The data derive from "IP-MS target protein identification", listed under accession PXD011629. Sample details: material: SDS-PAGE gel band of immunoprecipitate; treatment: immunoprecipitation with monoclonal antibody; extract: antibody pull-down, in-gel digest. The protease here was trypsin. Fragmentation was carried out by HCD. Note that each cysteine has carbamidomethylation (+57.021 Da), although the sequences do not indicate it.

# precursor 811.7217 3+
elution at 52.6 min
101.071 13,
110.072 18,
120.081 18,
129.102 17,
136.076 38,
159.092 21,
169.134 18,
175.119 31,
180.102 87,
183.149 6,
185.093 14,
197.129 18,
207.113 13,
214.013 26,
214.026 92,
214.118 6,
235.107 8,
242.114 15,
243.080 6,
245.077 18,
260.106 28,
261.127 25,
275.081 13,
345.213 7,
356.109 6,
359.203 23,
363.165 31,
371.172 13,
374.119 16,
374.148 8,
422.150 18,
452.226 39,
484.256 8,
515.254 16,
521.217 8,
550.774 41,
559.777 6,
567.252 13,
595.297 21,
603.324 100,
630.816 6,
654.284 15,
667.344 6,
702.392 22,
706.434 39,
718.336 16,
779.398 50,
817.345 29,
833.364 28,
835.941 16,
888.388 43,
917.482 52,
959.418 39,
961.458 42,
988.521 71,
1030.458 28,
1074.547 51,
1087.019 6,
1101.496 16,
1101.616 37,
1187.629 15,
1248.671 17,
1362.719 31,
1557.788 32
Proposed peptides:
1. LM[Oxidation]EEDELPSWIIKDDAEVER (low)
2. LM[Oxidation]EEDELPSWILKDDAEVER (low)
Precursor neutral mass: 2432.143 Da
Peak annotations (best match):
159.092,immonium W
175.119,y1
197.129,b2-CH4SO
261.127,b2
356.109,EED-H2O internal
371.172,PSW internal
374.119,EED internal
484.256,LPSW internal
718.336,y6
779.398,y13++
833.364,y7
835.941,y14++
961.458,y8
1074.547,y9
1087.019,y18++
1187.629,y10
1557.788,y13